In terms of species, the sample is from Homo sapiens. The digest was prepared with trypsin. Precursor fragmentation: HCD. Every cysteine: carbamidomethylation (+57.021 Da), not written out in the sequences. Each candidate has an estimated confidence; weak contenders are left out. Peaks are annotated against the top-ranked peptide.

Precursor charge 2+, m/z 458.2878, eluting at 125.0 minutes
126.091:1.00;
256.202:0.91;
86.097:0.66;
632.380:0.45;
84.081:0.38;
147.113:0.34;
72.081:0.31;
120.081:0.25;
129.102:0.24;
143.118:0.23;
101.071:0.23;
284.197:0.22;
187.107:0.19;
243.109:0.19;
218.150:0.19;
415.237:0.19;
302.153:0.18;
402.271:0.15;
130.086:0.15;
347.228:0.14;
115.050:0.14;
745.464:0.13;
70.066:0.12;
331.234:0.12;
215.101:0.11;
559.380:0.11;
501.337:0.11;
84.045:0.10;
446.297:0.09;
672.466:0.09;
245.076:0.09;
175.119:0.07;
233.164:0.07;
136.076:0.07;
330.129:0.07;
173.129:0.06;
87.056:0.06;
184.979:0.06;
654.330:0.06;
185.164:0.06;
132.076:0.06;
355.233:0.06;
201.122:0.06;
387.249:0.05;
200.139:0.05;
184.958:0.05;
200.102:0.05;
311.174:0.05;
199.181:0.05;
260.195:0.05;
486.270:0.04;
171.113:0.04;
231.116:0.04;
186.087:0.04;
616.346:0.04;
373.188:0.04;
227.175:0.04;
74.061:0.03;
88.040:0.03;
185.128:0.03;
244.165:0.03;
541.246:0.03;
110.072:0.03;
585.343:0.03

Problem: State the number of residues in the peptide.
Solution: 8 residues in total.

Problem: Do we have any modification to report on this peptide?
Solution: Yes. On the peptide: acetylation on the N-terminus.

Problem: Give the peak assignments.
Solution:
147.113	y1
218.150	y2
331.234	y3
402.271	y4
501.337	y5
632.380	y6
745.464	y7
171.113	b1
284.197	b2
415.237	b3
585.343	b5
129.102	y1-H2O
130.086	y1-NH3
200.139	y2-H2O
201.122	y2-NH3
143.118	a1
256.202	a2
185.128	int(AL)
231.116	int(MV)
302.153	int(MVA)
355.233	int(VALA)
72.081	Imm-V
84.081	Imm-K-NH3
86.097	Imm-L/I

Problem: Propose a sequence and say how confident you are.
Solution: (ac)-KLMVALAK
Confidence in the match: confident, 98%

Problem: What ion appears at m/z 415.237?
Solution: The peak at m/z 415.237 comes from b3, that is, the first 3 residues (KLM), charge 1+.

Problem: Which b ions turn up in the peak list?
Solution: b1, b2, b3 and b5.

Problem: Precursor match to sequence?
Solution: Theoretical m/z 458.2884; mass error -1.4 ppm.

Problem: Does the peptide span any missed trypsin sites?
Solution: 1 skipped, after K1.